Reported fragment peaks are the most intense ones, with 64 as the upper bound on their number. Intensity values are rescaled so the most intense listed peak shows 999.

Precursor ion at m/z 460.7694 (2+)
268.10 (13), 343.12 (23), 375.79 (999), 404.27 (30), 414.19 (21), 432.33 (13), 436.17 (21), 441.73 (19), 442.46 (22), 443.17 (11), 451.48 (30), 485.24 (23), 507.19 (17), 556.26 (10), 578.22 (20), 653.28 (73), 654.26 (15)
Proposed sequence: LGPPAAAPAR
Posterior probability: 99%
Elemental formula: C41H69N13O11
Precursor error: +0.3 ppm
Share of listed intensity explained: 92%
Bond coverage: 6 of 9
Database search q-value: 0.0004
Observed mass: 919.524 Da
Residues whose order the peaks leave open: P4-A5, P8-R10
Peak labels: 375.79 -> y8^2 | 653.28 -> y7 | 404.27 -> y9^2 | 343.12 -> y3 | 485.24 -> y5 | 436.17 -> b5 | 414.19 -> y4 | 578.22 -> b7 | 507.19 -> b6 | 654.26 -> y7 iso1 | 268.10 -> b3

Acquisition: Experimental condition: run type: standard; material: synthetic tryptic peptide pool. Fragment spectra were generated by CID and measured on Orbitrap Fusion ETD. The fragment scans are low resolution (about ±0.5 m/z). Source: synthetic peptides.